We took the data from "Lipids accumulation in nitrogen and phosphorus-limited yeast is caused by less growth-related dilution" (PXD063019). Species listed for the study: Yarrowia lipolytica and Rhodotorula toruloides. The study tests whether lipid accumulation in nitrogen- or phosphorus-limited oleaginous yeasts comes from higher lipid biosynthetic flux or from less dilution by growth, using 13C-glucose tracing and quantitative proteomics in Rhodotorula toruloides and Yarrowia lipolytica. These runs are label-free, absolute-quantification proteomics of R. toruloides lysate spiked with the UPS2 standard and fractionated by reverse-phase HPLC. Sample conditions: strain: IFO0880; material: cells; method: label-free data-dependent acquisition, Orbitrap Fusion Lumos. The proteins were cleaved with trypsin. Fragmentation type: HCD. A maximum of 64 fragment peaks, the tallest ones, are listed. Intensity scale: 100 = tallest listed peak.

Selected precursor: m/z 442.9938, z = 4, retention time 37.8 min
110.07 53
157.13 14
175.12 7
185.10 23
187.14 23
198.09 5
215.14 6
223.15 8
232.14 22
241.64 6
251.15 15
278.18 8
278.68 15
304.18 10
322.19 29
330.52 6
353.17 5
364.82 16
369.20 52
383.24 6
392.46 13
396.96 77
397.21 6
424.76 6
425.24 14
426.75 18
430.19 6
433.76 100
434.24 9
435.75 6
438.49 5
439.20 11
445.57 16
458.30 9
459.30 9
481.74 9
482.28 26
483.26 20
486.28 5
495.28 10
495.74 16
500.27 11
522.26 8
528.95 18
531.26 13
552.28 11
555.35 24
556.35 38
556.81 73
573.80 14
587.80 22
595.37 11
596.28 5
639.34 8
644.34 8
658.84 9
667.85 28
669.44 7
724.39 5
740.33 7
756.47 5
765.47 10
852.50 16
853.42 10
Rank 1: ALHLGSNSHSGLLLHGR (confidence 0.99)
Modifications: none | Chemical formula: C76H125N27O22 | Share of listed intensity explained: 56% | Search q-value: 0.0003 | Measured neutral mass: 1767.946 Da | Order taken from the database: S6-S8
Assigned peaks:
imm. H	110.07
a2+	157.13
y1+	175.12
y3++	185.10
internal-LH-CO	223.15
y2+	232.14
y4++	241.64
internal-LH	251.15
b3-H2O+	304.18
b3+	322.19
y9+++	330.52
y3+	369.20
y7++	383.24
y15++++	396.96
y15++++ M+1	397.21
y16++++	425.24
y8++	426.75
precursor-H2O++++	438.49
y13+++	445.57
y4+	482.28
y14+++	483.26
y9-H2O++	486.28
y9++	495.28
b11-H2O++	522.26
y15+++	528.95
b11++	531.26
b12++	587.80
y5+	595.37
y12++	639.34
b13++	644.34
y13-H2O++	658.84
y13++	667.85
y14++	724.39
y7+	765.47
y8+	852.50